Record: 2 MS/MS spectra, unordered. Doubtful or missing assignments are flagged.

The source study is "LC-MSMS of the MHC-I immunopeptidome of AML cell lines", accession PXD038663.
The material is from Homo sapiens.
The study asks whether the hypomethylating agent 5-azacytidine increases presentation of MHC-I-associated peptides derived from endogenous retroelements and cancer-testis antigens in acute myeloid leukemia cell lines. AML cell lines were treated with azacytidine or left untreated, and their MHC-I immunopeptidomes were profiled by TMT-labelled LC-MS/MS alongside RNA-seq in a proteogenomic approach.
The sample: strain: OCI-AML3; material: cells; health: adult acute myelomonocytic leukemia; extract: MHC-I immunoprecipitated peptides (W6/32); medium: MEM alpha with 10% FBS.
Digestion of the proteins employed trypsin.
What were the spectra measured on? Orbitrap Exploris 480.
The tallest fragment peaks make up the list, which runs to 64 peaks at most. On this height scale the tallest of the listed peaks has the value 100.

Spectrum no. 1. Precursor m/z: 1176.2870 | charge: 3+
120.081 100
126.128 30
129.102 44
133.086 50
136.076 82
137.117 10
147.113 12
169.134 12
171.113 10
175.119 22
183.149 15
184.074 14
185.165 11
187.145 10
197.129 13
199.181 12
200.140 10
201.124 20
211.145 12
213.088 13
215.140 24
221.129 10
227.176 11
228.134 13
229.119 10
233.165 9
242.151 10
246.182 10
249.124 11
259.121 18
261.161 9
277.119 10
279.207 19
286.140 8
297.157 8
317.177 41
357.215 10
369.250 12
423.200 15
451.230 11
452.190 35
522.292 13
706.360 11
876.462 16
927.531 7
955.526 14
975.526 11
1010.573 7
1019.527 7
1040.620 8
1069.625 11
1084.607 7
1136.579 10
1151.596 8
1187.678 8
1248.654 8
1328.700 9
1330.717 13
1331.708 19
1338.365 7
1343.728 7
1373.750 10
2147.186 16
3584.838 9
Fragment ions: 147.113 y1, 246.182 y2, 522.292 y4, 1136.579 y10, 955.526 b9, 1330.717 b12, 129.102 y1-18, 357.215 y3-18, 927.531 a9, 120.081 imm. F
Peptide: TGKGERNVLIFDLGGGTFDVSILTIDDGIFEVK selected as M+1
Probability correct: 60%
Alternatives: anything else (40%)

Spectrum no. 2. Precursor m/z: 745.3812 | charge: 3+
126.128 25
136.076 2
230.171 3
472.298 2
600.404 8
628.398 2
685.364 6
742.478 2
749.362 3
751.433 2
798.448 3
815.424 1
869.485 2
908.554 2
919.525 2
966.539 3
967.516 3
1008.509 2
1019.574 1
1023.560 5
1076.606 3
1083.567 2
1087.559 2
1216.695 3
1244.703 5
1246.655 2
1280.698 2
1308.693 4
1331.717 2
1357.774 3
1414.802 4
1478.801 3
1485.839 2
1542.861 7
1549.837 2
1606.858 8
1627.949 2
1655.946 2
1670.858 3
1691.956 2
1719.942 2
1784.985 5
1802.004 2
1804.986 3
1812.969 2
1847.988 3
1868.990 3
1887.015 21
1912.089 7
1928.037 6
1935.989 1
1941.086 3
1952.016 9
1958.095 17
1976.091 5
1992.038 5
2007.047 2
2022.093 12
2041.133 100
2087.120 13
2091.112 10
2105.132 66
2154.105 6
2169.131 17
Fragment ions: 1485.839 y14, 2087.120 y20, 1308.693 b13-64
Peptide: M[Oxidation]SVNAVMKVIDPATATSVDLR
Probability correct: 15%
Alternatives: MSVNAVM[Oxidation]KVIDPATATSVDLR (15%); AGANPAARMYGGRTPLGSAM[Oxidation]LR (10%); anything else (60%)